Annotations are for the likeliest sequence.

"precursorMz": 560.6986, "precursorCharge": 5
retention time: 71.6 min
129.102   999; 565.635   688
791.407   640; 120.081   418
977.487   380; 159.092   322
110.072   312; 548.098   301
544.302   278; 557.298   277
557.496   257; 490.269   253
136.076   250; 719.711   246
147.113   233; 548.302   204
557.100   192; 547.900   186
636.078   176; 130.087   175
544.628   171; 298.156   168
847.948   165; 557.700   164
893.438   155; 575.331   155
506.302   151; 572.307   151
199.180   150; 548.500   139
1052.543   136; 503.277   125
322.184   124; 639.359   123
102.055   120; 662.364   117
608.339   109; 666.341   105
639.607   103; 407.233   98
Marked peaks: 147.113 = y1, 407.233 = y3, 506.302 = y4, 322.184 = y5^2+, 490.269 = y13^3+, 847.948 = y15^2+, 565.635 = y15^3+, 608.339 = y16^3+, 575.331 = b5, 662.364 = b6, 791.407 = b7, 977.487 = b8, 666.341 = b11^2+, 719.711 = b19^3+, 129.102 = y1-18, 130.087 = y1-17, 547.900 = prec-64^5+, 557.100 = prec-18^5+, 557.298 = prec-17^5+, 102.055 = E immonium, 110.072 = H immonium, 136.076 = Y immonium, 159.092 = W immonium, 548.098 = prec-64^5+ 13C, 548.302 = prec-64^5+ 13C2, 548.500 = prec-64^5+ 13C3, 557.496 = prec-17^5+ 13C, 557.700 = prec-17^5+ 13C2
Peptide call: YRALASEWKPEIRLPSGSDHVM(ox)LK, probability 0.90
Mods: oxidation on M22
Chemical formula: C125H199N35O36S
Monoisotopic mass: 2798.4538 Da
Backbone bonds with an ion: 10 of 23
From protein: Neural cell adhesion molecule 1 (Ncam1, P13595)
Location: 639-662
Observed mass: 2798.457 Da

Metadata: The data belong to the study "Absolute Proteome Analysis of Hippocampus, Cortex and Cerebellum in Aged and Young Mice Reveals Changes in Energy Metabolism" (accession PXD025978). Source organism: Mus musculus. Sample details: strain: C57BL/10J; extract: SDS lysate, MED FASP LysC and trypsin digest. Cleaved with trypsin. How were the spectra acquired? On Q Exactive HF, using HCD.